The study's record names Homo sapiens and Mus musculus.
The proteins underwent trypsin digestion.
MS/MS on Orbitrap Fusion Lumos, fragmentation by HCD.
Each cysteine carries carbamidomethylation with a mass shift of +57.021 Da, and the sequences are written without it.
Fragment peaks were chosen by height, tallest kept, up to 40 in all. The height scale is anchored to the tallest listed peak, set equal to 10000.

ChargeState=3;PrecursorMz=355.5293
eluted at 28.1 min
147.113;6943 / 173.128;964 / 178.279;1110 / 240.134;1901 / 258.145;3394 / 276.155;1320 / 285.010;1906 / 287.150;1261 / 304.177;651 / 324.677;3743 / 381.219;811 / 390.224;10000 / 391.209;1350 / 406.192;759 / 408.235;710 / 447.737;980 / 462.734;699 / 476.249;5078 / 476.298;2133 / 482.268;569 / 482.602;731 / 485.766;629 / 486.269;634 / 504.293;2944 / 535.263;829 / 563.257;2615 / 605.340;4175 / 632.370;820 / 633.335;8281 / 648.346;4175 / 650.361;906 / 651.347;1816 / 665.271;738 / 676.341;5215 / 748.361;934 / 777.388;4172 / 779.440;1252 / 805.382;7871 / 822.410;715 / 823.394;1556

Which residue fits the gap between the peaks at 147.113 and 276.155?
The interval measures 129.042 and matches glutamate (E), residue mass 129.043.

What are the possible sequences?
IGDFRSLEK (0.99)

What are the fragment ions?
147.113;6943 y1 / 173.128;964 ? / 178.279;1110 ? / 240.134;1901 ? / 258.145;3394 a3 / 276.155;1320 y2 / 285.010;1906 ? / 287.150;1261 ? / 304.177;651 ? / 324.677;3743 ? / 381.219;811 y6-H2O 2+ / 390.224;10000 y6 2+ / 391.209;1350 internal FRS / 406.192;759 ? / 408.235;710 ? / 447.737;980 y7 2+ / 462.734;699 ? / 476.249;5078 y8 2+ / 476.298;2133 ? / 482.268;569 ? / 482.602;731 ? / 485.766;629 ? / 486.269;634 internal RSLE / 504.293;2944 internal FRSL / 535.263;829 ? / 563.257;2615 ? / 605.340;4175 ? / 632.370;820 y5 / 633.335;8281 ? / 648.346;4175 a6 / 650.361;906 ? / 651.347;1816 ? / 665.271;738 ? / 676.341;5215 b6 / 748.361;934 ? / 777.388;4172 ? / 779.440;1252 y6 / 805.382;7871 ? / 822.410;715 ? / 823.394;1556 ?

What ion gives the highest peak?
The peak at m/z 390.224 is assigned to y6 2+, which represents the last 6 residues (FRSLEK), charge 2+.

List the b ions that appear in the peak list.
b6.

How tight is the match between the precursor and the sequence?
Calculated m/z 355.5293 implies an error of -0.1 ppm.

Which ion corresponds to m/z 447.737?
The identity of the m/z 447.737 peak is y7 2+: the last 7 residues (DFRSLEK), charge 2+.